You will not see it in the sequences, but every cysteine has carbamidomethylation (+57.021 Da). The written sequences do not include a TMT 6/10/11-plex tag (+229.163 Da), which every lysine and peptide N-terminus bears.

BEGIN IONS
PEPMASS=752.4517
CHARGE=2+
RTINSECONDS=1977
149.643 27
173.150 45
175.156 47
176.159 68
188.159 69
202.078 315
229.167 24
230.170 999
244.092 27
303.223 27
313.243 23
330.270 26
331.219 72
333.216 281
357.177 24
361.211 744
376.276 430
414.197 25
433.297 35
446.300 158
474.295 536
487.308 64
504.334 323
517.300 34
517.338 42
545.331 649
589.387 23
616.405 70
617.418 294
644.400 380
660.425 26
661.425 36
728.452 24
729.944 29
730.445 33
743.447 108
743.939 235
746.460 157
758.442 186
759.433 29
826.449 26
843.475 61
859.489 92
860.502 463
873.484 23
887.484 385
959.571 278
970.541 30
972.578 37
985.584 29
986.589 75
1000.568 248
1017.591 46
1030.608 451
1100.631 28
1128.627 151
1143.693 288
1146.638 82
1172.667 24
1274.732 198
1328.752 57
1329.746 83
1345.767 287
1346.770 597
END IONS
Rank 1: MIAVNELQK
ID confidence: 99%
Monoisotopic mass: 1502.8896 Da
Precursor error: -0.5 ppm
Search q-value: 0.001
Residues the ladder does not order: none
Fragment ions: tag ion = 230.170 | int. NE = 244.092 | a1+ = 333.216 | int. NEL = 357.177 | b1+ = 361.211 | y1+ = 376.276 | int. AVNE = 414.197 | a2+ = 446.300 | b2+ = 474.295 | y2-NH3+ = 487.308 | y2+ = 504.334 | a3+ = 517.338 | b3+ = 545.331 | a4+ = 616.405 | y3+ = 617.418 | b4+ = 644.400 | y4-H2O+ = 728.452 | a5+ = 730.445 | precursor-H2O++ = 743.447 | precursor-NH3++ = 743.939 | y4+ = 746.460 | b5+ = 758.442 | y5-NH3+ = 843.475 | a6+ = 859.489 | y5+ = 860.502 | b6+ = 887.484 | y6+ = 959.571 | a7+ = 972.578 | b7+ = 1000.568 | y7+ = 1030.608 | a8+ = 1100.631 | b8+ = 1128.627 | y8+ = 1143.693

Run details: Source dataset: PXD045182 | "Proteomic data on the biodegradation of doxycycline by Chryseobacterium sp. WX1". The sample originates from Chryseobacterium sp. P567. Sample conditions: strain: WX1; material: cells; time: 24 h; medium: doxycycline degradation medium. Digestion: trypsin. MS2 spectra: HCD, acquired on Orbitrap Exploris 480.